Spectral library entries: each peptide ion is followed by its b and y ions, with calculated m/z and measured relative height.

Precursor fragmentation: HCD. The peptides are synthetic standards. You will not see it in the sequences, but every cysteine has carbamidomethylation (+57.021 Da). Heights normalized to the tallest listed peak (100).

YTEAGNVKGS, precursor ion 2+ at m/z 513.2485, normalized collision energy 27
106.050=3% y1; 163.071=6% y2; 265.118=57% b2; 281.153=1% y6++; 291.166=26% y3;
381.193=2% y8++; 390.235=8% y4; 394.161=10% b3; 431.717=8% y9++; 432.217=3% b8++;
460.727=1% b9++; 465.198=7% b4; 522.219=1% b5; 561.299=38% y6; 632.336=53% y7;
636.262=1% b6; 735.331=4% b7; 761.379=100% y8; 862.427=37% y9; 863.426=14% b8;
920.447=1% b9

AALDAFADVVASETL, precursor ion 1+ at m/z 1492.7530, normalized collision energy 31
143.081=5% b2; 233.150=3% y2; 256.166=6% b3; 371.193=35% b4; 442.230=50% b5;
589.298=59% b6; 660.335=34% b7; 775.362=100% b8; 874.430=78% b9; 973.499=22% b10;
1044.536=5% b11

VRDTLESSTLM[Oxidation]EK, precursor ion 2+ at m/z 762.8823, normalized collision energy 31
147.113=69% y1; 256.177=9% b2; 276.155=71% y2; 371.204=10% b3; 423.191=70% y3;
536.275=27% y4; 625.308=13% b11++; 637.323=10% y5; 714.378=65% b6; 811.387=29% y7;
888.442=41% b8; 989.490=87% b9; 1102.574=100% b10; 1154.561=9% y10; 1249.609=69% b11;
1269.588=28% y11; 1378.652=33% b12

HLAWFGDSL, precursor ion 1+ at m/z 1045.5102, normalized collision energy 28
251.150=100% b2; 322.187=82% b3; 508.267=85% b4; 538.251=32% y5; 655.335=95% b5;
712.357=14% b6; 724.330=45% y6; 795.367=27% y7; 827.383=70% b7; 914.416=43% b8

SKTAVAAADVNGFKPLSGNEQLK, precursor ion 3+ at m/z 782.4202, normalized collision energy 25
147.113=5% y1; 216.134=60% b2; 260.197=4% y2; 317.182=14% b3; 388.219=16% b4;
388.255=2% y3; 487.287=28% b5; 493.269=10% y9++; 557.317=4% y10++; 558.325=15% b6;
629.362=11% b7; 659.362=2% y12++; 680.865=5% b14++; 688.362=4% y6; 700.399=5% b8;
716.383=5% y13++; 765.917=13% y14++; 775.394=4% y7; 815.426=6% b9; 823.431=10% y15++;
858.949=23% y16++; 894.468=38% y17++; 929.987=94% y18++; 979.503=43% b20++; 979.521=43% y19++;
985.531=36% y9; 1015.039=40% y20++; 1028.537=2% b11; 1043.532=3% b21++; 1065.563=100% y21++;
1100.074=3% b22++; 1113.626=4% y10; 1232.627=10% b13; 1431.759=2% y13

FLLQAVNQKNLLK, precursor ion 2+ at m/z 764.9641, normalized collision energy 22
147.113=28% y1; 260.197=26% y2; 261.160=39% b2; 373.281=9% y3; 374.244=22% b3;
487.324=19% y4; 502.302=12% b4; 573.340=8% b5; 578.346=37% y10++; 634.888=100% y11++;
635.369=62% b11++; 672.408=21% b6; 691.430=8% y12++; 691.911=11% b12++; 857.520=56% y7;
914.509=8% b8; 956.589=32% y8; 1027.626=42% y9; 1042.604=8% b9; 1155.684=26% y10;
1269.731=24% b11; 1382.815=22% b12